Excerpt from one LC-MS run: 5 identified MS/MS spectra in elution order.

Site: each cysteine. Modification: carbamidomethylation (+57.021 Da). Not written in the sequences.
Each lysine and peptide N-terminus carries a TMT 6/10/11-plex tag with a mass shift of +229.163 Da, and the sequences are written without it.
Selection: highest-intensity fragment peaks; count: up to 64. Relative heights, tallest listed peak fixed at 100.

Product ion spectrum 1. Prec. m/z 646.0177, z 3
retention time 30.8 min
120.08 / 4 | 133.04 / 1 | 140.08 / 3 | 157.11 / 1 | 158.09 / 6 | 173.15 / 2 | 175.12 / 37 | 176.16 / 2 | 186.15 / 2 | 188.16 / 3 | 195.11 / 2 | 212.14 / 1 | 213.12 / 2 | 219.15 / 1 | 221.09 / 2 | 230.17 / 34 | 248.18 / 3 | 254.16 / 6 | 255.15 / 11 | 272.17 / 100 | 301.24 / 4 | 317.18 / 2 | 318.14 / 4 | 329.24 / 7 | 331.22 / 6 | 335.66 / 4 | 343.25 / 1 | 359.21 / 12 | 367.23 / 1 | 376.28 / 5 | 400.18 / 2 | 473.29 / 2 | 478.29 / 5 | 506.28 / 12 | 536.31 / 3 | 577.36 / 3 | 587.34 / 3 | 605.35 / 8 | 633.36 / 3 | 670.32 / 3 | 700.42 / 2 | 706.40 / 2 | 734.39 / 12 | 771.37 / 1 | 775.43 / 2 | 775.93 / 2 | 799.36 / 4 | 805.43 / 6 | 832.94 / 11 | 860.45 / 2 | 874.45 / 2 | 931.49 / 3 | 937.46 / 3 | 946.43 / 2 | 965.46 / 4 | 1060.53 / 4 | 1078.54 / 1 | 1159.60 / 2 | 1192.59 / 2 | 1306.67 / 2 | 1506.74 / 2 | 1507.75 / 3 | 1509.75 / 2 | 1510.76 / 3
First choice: EFVEACLNKDPR (high)
Marked peaks:
120.08 / 4 immonium F | 133.04 / 1 immonium C(cam) | 140.08 / 3 ? | 157.11 / 1 y1-H2O | 158.09 / 6 y1-NH3 | 173.15 / 2 ? | 175.12 / 37 y1 | 176.16 / 2 ? | 186.15 / 2 ? | 188.16 / 3 ? | 195.11 / 2 ? | 212.14 / 1 ? | 213.12 / 2 ? | 219.15 / 1 ? | 221.09 / 2 ? | 230.17 / 34 tag ion | 248.18 / 3 ? | 254.16 / 6 y2-H2O | 255.15 / 11 y2-NH3 | 272.17 / 100 y2 | 301.24 / 4 ? | 317.18 / 2 ? | 318.14 / 4 ? | 329.24 / 7 ? | 331.22 / 6 a1 | 335.66 / 4 ? | 343.25 / 1 ? | 359.21 / 12 b1 | 367.23 / 1 ? | 376.28 / 5 ? | 400.18 / 2 ? | 473.29 / 2 KD internal | 478.29 / 5 a2 | 506.28 / 12 b2 | 536.31 / 3 ? | 577.36 / 3 a3 | 587.34 / 3 b3-H2O | 605.35 / 8 b3 | 633.36 / 3 ? | 670.32 / 3 ? | 700.42 / 2 LNKD internal | 706.40 / 2 a4 | 734.39 / 12 b4 | 771.37 / 1 ? | 775.43 / 2 b9^2 | 775.93 / 2 b9^2 isotope | 799.36 / 4 ? | 805.43 / 6 b5 | 832.94 / 11 b10^2 | 860.45 / 2 ? | 874.45 / 2 ? | 931.49 / 3 ? | 937.46 / 3 a6 | 946.43 / 2 ? | 965.46 / 4 b6 | 1060.53 / 4 b7-H2O | 1078.54 / 1 b7 | 1159.60 / 2 ? | 1192.59 / 2 b8 | 1306.67 / 2 ? | 1506.74 / 2 ? | 1507.75 / 3 ? | 1509.75 / 2 ? | 1510.76 / 3 ?

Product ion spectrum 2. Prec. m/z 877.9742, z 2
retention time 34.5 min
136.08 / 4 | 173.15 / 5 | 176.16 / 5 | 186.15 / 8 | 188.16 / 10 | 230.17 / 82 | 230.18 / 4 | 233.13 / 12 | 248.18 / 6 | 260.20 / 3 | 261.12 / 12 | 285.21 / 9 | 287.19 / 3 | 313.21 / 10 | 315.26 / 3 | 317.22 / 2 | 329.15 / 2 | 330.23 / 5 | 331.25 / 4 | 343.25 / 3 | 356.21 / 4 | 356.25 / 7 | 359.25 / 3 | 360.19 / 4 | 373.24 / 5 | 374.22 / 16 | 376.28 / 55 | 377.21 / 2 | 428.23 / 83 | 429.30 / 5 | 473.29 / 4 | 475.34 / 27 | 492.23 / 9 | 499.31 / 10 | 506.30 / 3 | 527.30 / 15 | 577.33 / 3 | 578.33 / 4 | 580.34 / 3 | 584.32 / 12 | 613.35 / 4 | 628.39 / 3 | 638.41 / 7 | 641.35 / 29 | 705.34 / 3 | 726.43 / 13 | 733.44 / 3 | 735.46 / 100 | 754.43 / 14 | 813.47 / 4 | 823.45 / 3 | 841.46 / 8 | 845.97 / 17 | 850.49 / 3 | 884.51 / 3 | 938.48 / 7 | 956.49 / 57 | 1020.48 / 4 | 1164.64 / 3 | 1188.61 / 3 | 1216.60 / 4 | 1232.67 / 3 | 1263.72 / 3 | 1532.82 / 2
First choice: M[Oxidation]DVGGLSDPYVK (high)
Marked peaks:
136.08 / 4 immonium Y | 173.15 / 5 ? | 176.16 / 5 ? | 186.15 / 8 ? | 188.16 / 10 ? | 230.17 / 82 tag ion | 230.18 / 4 ? | 233.13 / 12 ? | 248.18 / 6 ? | 260.20 / 3 ? | 261.12 / 12 ? | 285.21 / 9 ? | 287.19 / 3 ? | 313.21 / 10 ? | 315.26 / 3 ? | 317.22 / 2 ? | 329.15 / 2 DVGG internal | 330.23 / 5 ? | 331.25 / 4 ? | 343.25 / 3 ? | 356.21 / 4 ? | 356.25 / 7 ? | 359.25 / 3 y1-NH3 | 360.19 / 4 PYV internal | 373.24 / 5 ? | 374.22 / 16 ? | 376.28 / 55 y1 | 377.21 / 2 b1 | 428.23 / 83 b2-CH4SO | 429.30 / 5 ? | 473.29 / 4 ? | 475.34 / 27 y2 | 492.23 / 9 b2 | 499.31 / 10 ? | 506.30 / 3 ? | 527.30 / 15 b3-CH4SO | 577.33 / 3 ? | 578.33 / 4 ? | 580.34 / 3 ? | 584.32 / 12 b4-CH4SO | 613.35 / 4 ? | 628.39 / 3 ? | 638.41 / 7 y3 | 641.35 / 29 b5-CH4SO | 705.34 / 3 b5 | 726.43 / 13 ? | 733.44 / 3 ? | 735.46 / 100 y4 | 754.43 / 14 b6-CH4SO | 813.47 / 4 ? | 823.45 / 3 ? | 841.46 / 8 b7-CH4SO | 845.97 / 17 precursor-CH4SO^2 | 850.49 / 3 y5 | 884.51 / 3 ? | 938.48 / 7 ? | 956.49 / 57 b8-CH4SO | 1020.48 / 4 b8 | 1164.64 / 3 y9 | 1188.61 / 3 ? | 1216.60 / 4 b10-CH4SO | 1232.67 / 3 ? | 1263.72 / 3 y10 | 1532.82 / 2 ?

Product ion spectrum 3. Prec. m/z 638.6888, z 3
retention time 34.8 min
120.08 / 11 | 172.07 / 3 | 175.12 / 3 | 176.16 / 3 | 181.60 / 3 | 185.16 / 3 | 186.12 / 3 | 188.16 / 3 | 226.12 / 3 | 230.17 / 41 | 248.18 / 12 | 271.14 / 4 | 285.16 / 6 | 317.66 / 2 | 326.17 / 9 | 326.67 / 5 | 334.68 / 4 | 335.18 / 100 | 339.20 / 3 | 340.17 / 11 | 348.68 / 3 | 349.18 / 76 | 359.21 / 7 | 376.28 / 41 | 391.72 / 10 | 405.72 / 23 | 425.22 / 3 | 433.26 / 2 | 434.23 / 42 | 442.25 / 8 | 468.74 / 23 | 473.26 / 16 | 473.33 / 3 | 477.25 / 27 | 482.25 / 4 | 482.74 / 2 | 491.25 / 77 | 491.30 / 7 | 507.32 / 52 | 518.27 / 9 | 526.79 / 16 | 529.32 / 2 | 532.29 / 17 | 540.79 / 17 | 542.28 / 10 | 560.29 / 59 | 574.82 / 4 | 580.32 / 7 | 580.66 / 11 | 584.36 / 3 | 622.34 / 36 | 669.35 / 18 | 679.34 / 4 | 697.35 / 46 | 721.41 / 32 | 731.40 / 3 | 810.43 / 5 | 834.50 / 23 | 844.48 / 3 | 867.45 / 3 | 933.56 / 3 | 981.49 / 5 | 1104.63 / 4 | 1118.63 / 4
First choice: ENSHLGNVLVDMK (high)
Marked peaks:
120.08 / 11 ? | 172.07 / 3 GN internal | 175.12 / 3 ? | 176.16 / 3 ? | 181.60 / 3 ? | 185.16 / 3 ? | 186.12 / 3 ? | 188.16 / 3 ? | 226.12 / 3 ? | 230.17 / 41 tag ion | 248.18 / 12 ? | 271.14 / 4 GNV internal | 285.16 / 6 LGN internal | 317.66 / 2 ? | 326.17 / 9 ? | 326.67 / 5 ? | 334.68 / 4 ? | 335.18 / 100 ? | 339.20 / 3 ? | 340.17 / 11 b4-H2O^2 | 348.68 / 3 ? | 349.18 / 76 b4^2 | 359.21 / 7 b1 | 376.28 / 41 y1 | 391.72 / 10 ? | 405.72 / 23 b5^2 | 425.22 / 3 b6-H2O^2 | 433.26 / 2 ? | 434.23 / 42 b6^2 | 442.25 / 8 ? | 468.74 / 23 ? | 473.26 / 16 b2 | 473.33 / 3 ? | 477.25 / 27 ? | 482.25 / 4 b7-H2O^2 | 482.74 / 2 b7-NH3^2 | 491.25 / 77 b7^2 | 491.30 / 7 ? | 507.32 / 52 y2 | 518.27 / 9 ? | 526.79 / 16 ? | 529.32 / 2 ? | 532.29 / 17 a3 | 540.79 / 17 b8^2 | 542.28 / 10 b3-H2O | 560.29 / 59 b3 | 574.82 / 4 ? | 580.32 / 7 ? | 580.66 / 11 ? | 584.36 / 3 ? | 622.34 / 36 y3 | 669.35 / 18 a4 | 679.34 / 4 b4-H2O | 697.35 / 46 b4 | 721.41 / 32 y4 | 731.40 / 3 ? | 810.43 / 5 b5 | 834.50 / 23 y5 | 844.48 / 3 ? | 867.45 / 3 b6 | 933.56 / 3 y6 | 981.49 / 5 b7 | 1104.63 / 4 y8 | 1118.63 / 4 ?

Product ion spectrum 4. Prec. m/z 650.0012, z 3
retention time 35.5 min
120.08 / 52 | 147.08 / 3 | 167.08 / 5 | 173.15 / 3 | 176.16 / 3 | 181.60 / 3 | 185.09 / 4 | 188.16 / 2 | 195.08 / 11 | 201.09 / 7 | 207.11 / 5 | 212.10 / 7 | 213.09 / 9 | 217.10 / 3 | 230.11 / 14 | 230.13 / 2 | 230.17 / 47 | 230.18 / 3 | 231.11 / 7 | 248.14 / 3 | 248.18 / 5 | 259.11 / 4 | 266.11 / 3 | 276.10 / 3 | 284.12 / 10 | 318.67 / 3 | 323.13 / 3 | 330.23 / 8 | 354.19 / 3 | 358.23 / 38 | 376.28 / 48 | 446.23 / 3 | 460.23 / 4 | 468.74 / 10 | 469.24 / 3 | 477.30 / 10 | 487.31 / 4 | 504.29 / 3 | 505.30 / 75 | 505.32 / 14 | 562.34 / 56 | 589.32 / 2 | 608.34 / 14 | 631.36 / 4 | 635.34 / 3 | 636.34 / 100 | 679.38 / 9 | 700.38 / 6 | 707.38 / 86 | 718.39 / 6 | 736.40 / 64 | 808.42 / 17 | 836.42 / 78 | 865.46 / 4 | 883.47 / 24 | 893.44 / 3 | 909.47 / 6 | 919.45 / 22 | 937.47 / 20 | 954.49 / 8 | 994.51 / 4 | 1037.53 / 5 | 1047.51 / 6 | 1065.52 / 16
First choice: QFMAETQFSSGEK (high)
Marked peaks:
120.08 / 52 immonium F | 147.08 / 3 ? | 167.08 / 5 ? | 173.15 / 3 ? | 176.16 / 3 ? | 181.60 / 3 ? | 185.09 / 4 ? | 188.16 / 2 ? | 195.08 / 11 ? | 201.09 / 7 AE internal | 207.11 / 5 ? | 212.10 / 7 TQ-H2O internal | 213.09 / 9 ? | 217.10 / 3 ? | 230.11 / 14 TQ internal | 230.13 / 2 ? | 230.17 / 47 tag ion | 230.18 / 3 ? | 231.11 / 7 ? | 248.14 / 3 ? | 248.18 / 5 ? | 259.11 / 4 ? | 266.11 / 3 ? | 276.10 / 3 ? | 284.12 / 10 ? | 318.67 / 3 ? | 323.13 / 3 ? | 330.23 / 8 a1 | 354.19 / 3 ? | 358.23 / 38 b1 | 376.28 / 48 y1 | 446.23 / 3 ? | 460.23 / 4 ? | 468.74 / 10 ? | 469.24 / 3 ? | 477.30 / 10 a2 | 487.31 / 4 y2-H2O | 504.29 / 3 ? | 505.30 / 75 b2 | 505.32 / 14 y2 | 562.34 / 56 y3 | 589.32 / 2 ? | 608.34 / 14 a3 | 631.36 / 4 y4-H2O | 635.34 / 3 ? | 636.34 / 100 b3 | 679.38 / 9 a4 | 700.38 / 6 ? | 707.38 / 86 b4 | 718.39 / 6 y5-H2O | 736.40 / 64 y5 | 808.42 / 17 a5 | 836.42 / 78 b5 | 865.46 / 4 y6-H2O | 883.47 / 24 y6 | 893.44 / 3 ? | 909.47 / 6 a6 | 919.45 / 22 b6-H2O | 937.47 / 20 b6 | 954.49 / 8 ? | 994.51 / 4 y7-NH3 | 1037.53 / 5 a7 | 1047.51 / 6 b7-H2O | 1065.52 / 16 b7

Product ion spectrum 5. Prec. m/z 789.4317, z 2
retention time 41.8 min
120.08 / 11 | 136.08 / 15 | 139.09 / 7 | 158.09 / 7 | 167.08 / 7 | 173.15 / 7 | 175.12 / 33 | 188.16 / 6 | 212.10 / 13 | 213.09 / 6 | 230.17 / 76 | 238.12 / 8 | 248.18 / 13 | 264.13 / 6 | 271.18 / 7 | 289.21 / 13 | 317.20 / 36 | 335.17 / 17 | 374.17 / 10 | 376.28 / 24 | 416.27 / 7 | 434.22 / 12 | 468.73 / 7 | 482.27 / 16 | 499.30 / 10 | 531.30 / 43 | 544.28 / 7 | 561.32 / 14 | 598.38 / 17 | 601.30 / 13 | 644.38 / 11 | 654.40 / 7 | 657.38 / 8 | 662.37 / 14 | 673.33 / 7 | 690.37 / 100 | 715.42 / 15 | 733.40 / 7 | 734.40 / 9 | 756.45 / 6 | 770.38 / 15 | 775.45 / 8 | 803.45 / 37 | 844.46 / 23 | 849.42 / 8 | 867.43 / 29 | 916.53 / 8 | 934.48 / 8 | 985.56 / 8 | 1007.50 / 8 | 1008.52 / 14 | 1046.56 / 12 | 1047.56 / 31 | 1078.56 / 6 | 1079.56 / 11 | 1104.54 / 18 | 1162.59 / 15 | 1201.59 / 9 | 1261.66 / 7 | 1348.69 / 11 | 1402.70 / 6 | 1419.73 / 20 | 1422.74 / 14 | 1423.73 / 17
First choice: SVDLAEYAPNLR as its M+1 isotope (fairly high)
Marked peaks:
120.08 / 11 ? | 136.08 / 15 immonium Y | 139.09 / 7 ? | 158.09 / 7 y1-NH3 | 167.08 / 7 ? | 173.15 / 7 ? | 175.12 / 33 y1 | 188.16 / 6 ? | 212.10 / 13 ? | 213.09 / 6 ? | 230.17 / 76 tag ion | 238.12 / 8 ? | 248.18 / 13 ? | 264.13 / 6 ? | 271.18 / 7 y2-NH3 | 289.21 / 13 a1 | 317.20 / 36 b1 | 335.17 / 17 ? | 374.17 / 10 ? | 376.28 / 24 ? | 416.27 / 7 b2 | 434.22 / 12 ? | 468.73 / 7 ? | 482.27 / 16 y4-NH3 | 499.30 / 10 y4 | 531.30 / 43 b3 | 544.28 / 7 ? | 561.32 / 14 ? | 598.38 / 17 ? | 601.30 / 13 ? | 644.38 / 11 b4 | 654.40 / 7 ? | 657.38 / 8 ? | 662.37 / 14 ? | 673.33 / 7 ? | 690.37 / 100 ? | 715.42 / 15 b5 | 733.40 / 7 y6 | 734.40 / 9 y6 isotope | 756.45 / 6 ? | 770.38 / 15 ? | 775.45 / 8 ? | 803.45 / 37 ? | 844.46 / 23 b6 | 849.42 / 8 ? | 867.43 / 29 ? | 916.53 / 8 ? | 934.48 / 8 ? | 985.56 / 8 ? | 1007.50 / 8 ? | 1008.52 / 14 ? | 1046.56 / 12 y9 | 1047.56 / 31 y9 isotope | 1078.56 / 6 b8 | 1079.56 / 11 b8 isotope | 1104.54 / 18 ? | 1162.59 / 15 ? | 1201.59 / 9 ? | 1261.66 / 7 ? | 1348.69 / 11 ? | 1402.70 / 6 ? | 1419.73 / 20 ? | 1422.74 / 14 ? | 1423.73 / 17 ?

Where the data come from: The sample was taken from Rattus norvegicus. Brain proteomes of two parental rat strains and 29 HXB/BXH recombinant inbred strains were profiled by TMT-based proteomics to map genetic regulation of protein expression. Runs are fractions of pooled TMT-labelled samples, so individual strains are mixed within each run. The sample: material: whole brain. The digestion used trypsin. Precursors were fragmented using HCD; instrument: Orbitrap Fusion.